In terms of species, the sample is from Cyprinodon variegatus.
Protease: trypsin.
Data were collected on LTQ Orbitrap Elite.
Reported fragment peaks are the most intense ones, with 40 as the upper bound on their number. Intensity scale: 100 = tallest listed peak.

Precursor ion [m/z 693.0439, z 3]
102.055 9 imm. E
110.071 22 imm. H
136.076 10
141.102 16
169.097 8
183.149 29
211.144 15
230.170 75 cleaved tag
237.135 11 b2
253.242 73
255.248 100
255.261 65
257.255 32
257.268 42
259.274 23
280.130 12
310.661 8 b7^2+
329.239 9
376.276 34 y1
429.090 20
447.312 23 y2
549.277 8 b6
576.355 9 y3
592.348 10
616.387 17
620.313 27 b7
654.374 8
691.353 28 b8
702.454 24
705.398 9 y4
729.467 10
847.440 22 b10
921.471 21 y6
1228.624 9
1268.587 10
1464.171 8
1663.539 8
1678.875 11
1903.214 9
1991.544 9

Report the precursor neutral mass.
That works out to 2076.110 Da: (m/z − 1.00728) × 3.

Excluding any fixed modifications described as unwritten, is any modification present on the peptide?
The answer is yes: a TMT 6/10/11-plex tag on K19.

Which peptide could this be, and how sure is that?
1) HVSPAGAAVGVPLSEEEAK(+229.16) (99%)

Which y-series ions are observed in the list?
y1, y2, y3, y4 and y6.